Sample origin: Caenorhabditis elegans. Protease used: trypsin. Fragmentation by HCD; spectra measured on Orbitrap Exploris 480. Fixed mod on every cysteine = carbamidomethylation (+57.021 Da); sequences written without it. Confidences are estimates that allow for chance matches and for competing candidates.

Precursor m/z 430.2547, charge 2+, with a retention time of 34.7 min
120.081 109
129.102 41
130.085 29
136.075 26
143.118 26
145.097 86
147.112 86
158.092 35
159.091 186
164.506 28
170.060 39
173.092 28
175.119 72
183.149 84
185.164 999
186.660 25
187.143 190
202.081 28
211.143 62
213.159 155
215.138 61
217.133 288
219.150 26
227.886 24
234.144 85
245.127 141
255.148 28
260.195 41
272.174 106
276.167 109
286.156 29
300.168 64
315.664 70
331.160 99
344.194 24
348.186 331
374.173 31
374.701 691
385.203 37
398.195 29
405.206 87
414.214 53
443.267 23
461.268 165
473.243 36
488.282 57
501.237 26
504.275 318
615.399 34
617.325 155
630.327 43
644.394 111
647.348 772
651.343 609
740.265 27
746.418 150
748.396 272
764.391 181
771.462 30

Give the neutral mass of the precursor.
Neutral mass: 858.495 Da; formula: (m/z − 1.00728) × 2.

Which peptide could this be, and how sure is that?
LVWINSK
Chance of being right: 0.99

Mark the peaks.
147.112 -> y1, 234.144 -> y2, 348.186 -> y3, 461.268 -> y4, 647.348 -> y5, 746.418 -> y6, 213.159 -> b2, 129.102 -> y1-H2O, 130.085 -> y1-NH3, 331.160 -> y3-NH3, 630.327 -> y5-NH3, 315.664 -> y5-NH3 2+, 185.164 -> a2, 202.081 -> int(NS), 272.174 -> int(WI-CO), 286.156 -> int(VW), 300.168 -> int(WI), 414.214 -> int(WIN), 159.091 -> Imm-W

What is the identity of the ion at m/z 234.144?
What appears at m/z 234.144 is y2, namely the last 2 residues (SK), charge 1+.

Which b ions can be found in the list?
b2.

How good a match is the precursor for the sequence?
Expected m/z 430.2554; deviation -1.7 ppm.

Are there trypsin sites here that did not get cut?
No missed sites.